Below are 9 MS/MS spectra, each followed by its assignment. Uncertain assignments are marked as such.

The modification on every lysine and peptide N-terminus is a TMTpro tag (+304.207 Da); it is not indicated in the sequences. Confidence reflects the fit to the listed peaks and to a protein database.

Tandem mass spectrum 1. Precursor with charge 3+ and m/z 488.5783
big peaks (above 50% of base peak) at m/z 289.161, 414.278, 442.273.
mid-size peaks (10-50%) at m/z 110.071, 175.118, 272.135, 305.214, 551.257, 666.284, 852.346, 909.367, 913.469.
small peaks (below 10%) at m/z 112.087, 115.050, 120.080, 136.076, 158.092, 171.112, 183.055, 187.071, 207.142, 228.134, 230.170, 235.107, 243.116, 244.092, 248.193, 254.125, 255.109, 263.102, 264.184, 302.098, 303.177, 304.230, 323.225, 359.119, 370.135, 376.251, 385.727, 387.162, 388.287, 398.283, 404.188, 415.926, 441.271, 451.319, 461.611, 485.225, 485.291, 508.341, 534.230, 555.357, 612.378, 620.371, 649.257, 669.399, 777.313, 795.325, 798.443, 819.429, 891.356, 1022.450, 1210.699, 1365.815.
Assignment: not identified

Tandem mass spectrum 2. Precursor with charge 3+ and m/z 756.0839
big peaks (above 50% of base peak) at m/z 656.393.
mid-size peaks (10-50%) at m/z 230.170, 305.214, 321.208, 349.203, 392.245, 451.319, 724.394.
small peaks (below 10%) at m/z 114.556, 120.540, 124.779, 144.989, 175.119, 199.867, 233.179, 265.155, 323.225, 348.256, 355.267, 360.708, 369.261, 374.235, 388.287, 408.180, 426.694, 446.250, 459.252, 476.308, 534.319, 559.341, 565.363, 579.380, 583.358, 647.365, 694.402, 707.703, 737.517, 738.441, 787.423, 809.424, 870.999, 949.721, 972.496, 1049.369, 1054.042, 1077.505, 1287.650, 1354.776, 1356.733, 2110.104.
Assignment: KVDVDEYDENK, confident
Identified fragments: 305.21: cleaved tag, 369.26: b1++, 451.32: y1, 476.31: b3++, 565.36: y2, 583.36: b5++, 694.40: y3, 737.52: b1, 809.42: y4, 972.50: y5

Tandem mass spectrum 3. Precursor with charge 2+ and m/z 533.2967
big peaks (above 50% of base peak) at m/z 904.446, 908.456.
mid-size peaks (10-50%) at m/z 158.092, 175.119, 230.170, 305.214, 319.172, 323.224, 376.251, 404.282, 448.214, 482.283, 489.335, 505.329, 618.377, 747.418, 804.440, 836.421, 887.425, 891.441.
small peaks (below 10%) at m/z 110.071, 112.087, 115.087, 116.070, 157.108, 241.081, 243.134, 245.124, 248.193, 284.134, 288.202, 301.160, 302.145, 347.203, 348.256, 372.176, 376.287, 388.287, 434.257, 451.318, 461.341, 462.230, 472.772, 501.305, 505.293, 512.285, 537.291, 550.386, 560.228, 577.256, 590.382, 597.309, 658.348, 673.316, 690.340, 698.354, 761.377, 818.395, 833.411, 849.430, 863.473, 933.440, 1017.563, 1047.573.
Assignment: ALEEGSR, fairly confident
Identified fragments: 112.09: R-NH3 immonium, 157.11: y1-H2O, 158.09: y1-NH3, 175.12: y1, 243.13: LE internal, 245.12: y2-NH3, 301.16: y3-H2O, 302.15: y3-NH3, 305.21: cleaved tag, 319.17: y3, 348.26: a1, 372.18: LEE internal, 376.25: b1, 448.21: y4, 461.34: a2, 489.34: b2, 560.23: y5-NH3, 577.26: y5, 590.38: a3, 618.38: b3, 673.32: y6-NH3, 690.34: y6, 747.42: b4, 804.44: b5

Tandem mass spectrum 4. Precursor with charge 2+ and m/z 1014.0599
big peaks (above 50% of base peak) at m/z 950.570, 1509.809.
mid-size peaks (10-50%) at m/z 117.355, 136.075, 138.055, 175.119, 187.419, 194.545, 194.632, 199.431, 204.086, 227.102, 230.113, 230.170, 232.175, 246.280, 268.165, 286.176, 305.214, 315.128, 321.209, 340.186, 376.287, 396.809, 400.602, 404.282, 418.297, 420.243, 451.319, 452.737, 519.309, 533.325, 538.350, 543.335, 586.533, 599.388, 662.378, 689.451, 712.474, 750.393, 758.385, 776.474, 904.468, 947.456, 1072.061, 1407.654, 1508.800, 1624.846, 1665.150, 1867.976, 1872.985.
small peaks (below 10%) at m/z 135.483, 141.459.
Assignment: unknown

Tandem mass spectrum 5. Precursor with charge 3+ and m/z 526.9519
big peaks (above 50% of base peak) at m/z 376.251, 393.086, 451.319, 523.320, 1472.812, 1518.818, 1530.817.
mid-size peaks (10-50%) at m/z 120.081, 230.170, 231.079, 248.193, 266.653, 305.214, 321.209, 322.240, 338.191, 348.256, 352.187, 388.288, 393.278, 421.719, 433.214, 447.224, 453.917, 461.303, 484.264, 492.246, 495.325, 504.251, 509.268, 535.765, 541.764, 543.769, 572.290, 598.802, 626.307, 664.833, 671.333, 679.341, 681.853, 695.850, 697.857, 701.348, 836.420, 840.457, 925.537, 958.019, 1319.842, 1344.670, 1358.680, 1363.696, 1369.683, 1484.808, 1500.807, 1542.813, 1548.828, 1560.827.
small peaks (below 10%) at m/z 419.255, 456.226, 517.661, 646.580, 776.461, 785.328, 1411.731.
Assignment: no peptide assigned

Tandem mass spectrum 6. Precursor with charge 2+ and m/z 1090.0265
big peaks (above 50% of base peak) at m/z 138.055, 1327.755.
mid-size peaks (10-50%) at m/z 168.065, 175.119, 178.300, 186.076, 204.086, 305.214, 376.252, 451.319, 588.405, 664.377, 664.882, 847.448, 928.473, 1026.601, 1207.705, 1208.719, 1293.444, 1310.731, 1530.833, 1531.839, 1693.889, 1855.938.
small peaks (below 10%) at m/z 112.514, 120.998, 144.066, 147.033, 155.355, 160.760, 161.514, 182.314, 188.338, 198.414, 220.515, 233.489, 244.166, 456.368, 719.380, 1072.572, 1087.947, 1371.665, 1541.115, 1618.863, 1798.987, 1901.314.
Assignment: none found

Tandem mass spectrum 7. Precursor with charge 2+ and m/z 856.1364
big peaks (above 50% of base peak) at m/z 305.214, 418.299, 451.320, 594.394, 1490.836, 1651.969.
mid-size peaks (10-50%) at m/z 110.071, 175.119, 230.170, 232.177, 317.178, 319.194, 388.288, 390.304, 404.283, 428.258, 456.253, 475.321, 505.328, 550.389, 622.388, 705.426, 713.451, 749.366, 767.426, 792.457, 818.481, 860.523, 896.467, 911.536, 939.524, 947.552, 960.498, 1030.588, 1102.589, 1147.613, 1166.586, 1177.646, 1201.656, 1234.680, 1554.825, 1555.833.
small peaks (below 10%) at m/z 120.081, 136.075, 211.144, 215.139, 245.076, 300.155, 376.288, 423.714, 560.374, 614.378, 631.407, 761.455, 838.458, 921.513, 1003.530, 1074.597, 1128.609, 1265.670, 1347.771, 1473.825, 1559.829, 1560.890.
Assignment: unassigned

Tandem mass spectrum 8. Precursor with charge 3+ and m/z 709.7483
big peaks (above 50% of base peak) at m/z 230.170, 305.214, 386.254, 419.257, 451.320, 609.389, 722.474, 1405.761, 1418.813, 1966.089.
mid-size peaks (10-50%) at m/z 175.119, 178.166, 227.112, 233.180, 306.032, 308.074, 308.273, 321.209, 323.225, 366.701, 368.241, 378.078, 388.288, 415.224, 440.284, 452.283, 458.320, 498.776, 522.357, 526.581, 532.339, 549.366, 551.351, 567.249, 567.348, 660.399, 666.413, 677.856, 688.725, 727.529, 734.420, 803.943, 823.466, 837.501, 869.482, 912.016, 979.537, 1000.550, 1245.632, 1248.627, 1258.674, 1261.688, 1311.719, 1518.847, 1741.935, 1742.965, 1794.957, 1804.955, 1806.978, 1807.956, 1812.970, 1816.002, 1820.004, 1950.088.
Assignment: no reliable match

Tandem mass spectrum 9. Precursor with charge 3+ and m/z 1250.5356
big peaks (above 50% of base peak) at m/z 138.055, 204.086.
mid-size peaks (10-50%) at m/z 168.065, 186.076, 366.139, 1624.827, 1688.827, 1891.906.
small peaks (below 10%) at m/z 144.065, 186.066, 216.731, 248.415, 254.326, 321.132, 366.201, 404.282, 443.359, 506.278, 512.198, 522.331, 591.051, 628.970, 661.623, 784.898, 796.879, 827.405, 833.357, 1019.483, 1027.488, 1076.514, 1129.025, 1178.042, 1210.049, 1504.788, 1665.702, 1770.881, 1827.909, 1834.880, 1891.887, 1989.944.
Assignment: no peptide assigned

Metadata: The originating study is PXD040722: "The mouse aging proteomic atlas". The sample under study is from Mus musculus. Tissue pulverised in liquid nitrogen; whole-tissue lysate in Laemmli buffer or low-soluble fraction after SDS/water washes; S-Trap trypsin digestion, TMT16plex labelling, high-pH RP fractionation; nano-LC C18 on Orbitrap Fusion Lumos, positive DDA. Digestion enzyme: trypsin. Data were collected on Orbitrap Fusion Lumos.